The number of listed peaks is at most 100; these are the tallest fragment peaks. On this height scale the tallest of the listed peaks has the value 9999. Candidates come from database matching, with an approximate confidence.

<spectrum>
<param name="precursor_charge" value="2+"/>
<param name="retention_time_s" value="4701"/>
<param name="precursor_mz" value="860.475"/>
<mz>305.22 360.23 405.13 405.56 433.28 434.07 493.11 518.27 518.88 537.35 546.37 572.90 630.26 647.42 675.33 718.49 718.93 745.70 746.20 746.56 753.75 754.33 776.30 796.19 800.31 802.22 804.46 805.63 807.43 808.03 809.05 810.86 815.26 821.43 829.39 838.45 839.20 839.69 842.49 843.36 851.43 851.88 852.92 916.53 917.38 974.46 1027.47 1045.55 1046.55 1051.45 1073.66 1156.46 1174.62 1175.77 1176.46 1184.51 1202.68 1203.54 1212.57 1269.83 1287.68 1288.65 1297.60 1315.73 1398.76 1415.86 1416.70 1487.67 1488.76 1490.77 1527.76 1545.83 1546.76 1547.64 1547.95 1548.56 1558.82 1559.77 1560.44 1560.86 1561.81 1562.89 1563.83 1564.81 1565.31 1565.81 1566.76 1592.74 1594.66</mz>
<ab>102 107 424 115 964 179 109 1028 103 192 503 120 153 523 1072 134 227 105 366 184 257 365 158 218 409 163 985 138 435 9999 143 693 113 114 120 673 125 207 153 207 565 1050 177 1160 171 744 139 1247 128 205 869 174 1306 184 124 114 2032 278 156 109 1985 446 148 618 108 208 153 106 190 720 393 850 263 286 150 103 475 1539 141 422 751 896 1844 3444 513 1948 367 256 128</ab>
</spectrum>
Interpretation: (+304.21)-QLEEGIVEITER [99%]
PTMs: a TMTpro tag on the N-terminus
Chemical formula: C68[13C]7H127N17[15N]2O26
Share of listed intensity explained: 35%
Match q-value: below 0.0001
Protein match: Putative cytochrome P450 hydroxylase (KY5_3091c, A0A291Q8T4)
Position in protein: 123-134
Organism: Streptomyces formicae
Stretches of unproven order: G5-I6, T10-E11
Ions assigned:
* 1202.68 = b8
* 1287.68 = y11
* 1174.62 = y10
* 1045.55 = y9
* 916.53 = y8
* 675.33 = b3
* 518.27 = y4
* 804.46 = b4
* 433.28 = b1
* 1073.66 = b7
* 1545.83 = b11
* 974.46 = b6
* 1315.73 = b9
* 851.43 = parent-H2O²⁺
* 546.37 = b2
* 1288.65 = y11 13C
* 405.13 = y3
* 1527.76 = b11-H2O
* 1203.54 = b8 13C
* 1546.76 = b11 13C
* 843.36 = b5-H2O
* 1175.77 = y10 13C
* 917.38 = y8 13C
* 805.63 = b4 13C
* 1046.55 = y9 13C

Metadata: Species sampled: Streptomyces formicae. Proteolysis was carried out with trypsin. Setup: Orbitrap Eclipse, CID. Expect fragment mass errors of up to 0.5 m/z.